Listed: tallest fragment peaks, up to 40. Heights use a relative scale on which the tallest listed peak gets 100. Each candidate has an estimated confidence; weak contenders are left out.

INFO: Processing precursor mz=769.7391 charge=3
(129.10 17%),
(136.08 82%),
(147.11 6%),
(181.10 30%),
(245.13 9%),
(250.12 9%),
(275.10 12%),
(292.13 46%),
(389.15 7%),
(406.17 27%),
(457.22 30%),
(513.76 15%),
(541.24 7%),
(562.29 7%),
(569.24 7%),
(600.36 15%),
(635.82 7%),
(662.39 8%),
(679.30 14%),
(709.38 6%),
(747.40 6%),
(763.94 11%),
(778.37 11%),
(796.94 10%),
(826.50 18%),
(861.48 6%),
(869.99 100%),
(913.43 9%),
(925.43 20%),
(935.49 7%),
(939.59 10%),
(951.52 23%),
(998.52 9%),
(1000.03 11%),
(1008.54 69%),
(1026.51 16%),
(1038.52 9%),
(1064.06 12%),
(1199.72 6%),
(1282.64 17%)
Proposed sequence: YQNYPDIVDLRNEIAEKVK - 90%
Molecular formula: C103H163N27O33
Precursor mass error: +2.1 ppm
Share of listed intensity explained: 61%
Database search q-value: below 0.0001
Protein: Butyryl-CoA dehydrogenase (Celly_2543, F0RIL6)
Residues: 577-595
Species: Cellulophaga lytica
Measured neutral mass: 2306.195 Da
Residues the ladder does not order: Y1-Q2, P5-D9, L10-V18
Assigned peaks:
* 147.11 = y1+
* 1199.72 = y10+
* 600.36 = y10++
* 869.99 = y15++
* 951.52 = y16++
* 1008.54 = y17++
* 292.13 = b2+
* 406.17 = b3+
* 569.24 = b4+
* 129.10 = y1-H2O+
* 861.48 = y15-NH3++
* 1000.03 = y17-NH3++
* 1064.06 = y18-NH3++
* 275.10 = b2-NH3+
* 389.15 = b3-NH3+
* 541.24 = a4+
* 136.08 = Y immonium

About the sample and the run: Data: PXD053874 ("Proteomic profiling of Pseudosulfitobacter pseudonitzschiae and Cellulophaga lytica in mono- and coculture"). Species in the dataset: Cellulophaga lytica and Pseudosulfitobacter pseudonitzschiae. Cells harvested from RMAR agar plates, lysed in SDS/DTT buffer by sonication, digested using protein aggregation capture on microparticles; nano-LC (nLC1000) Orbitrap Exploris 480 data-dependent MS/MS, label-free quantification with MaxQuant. Sample conditions: material: cells from agar colonies; medium: RMAR agar (1.2% agar). The digestion used trypsin. The instrument in this experiment was Orbitrap Exploris 480; ions were fragmented by HCD.